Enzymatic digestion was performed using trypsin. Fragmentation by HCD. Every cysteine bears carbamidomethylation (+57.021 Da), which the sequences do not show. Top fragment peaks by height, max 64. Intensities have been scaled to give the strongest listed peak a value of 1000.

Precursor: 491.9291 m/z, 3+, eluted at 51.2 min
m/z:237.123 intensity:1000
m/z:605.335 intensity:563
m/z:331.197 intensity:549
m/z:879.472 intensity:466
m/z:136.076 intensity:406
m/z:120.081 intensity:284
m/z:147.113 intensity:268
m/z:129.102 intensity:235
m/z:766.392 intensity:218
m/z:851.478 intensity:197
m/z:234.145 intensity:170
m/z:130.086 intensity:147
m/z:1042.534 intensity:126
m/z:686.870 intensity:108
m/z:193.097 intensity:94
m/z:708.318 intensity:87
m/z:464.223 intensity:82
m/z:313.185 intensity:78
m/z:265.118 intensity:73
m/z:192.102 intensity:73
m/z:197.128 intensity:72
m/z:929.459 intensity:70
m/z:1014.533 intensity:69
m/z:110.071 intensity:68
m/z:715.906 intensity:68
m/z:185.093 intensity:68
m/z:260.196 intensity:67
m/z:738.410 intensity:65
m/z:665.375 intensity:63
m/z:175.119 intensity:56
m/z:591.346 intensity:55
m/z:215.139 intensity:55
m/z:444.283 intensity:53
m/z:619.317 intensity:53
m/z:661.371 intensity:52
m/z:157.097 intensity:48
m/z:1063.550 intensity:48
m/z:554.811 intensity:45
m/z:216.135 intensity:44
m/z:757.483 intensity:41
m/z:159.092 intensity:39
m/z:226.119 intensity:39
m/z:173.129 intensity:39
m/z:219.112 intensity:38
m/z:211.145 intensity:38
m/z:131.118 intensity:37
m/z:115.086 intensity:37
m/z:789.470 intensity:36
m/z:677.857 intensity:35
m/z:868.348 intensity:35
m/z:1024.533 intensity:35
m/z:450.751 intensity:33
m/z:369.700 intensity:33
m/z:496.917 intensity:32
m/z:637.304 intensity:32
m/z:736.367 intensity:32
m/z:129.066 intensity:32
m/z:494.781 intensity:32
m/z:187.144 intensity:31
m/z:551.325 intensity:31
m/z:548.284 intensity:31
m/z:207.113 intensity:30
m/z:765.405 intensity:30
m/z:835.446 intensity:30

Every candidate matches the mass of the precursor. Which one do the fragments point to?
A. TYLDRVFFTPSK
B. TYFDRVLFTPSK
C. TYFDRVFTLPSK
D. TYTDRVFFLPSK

TYTDRVFFLPSK (D).

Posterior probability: 0.99
Annotated peaks: a2 at 237.123; y10^2 at 605.335; y3 at 331.197; imm Y at 136.076; imm F at 120.081; y1 at 147.113; y1-H2O at 129.102; y2 at 234.145; y1-NH3 at 130.086; y11^2 at 686.870; y3-H2O at 313.185; b2 at 265.118; int PS at 185.093; y6 at 738.410; y5 at 591.346; y4 at 444.283; y3-H2O^2 at 157.097; y9^2 at 554.811; y2-H2O at 216.135; int LP at 211.145; y11-H2O^2 at 677.857; b6 at 736.367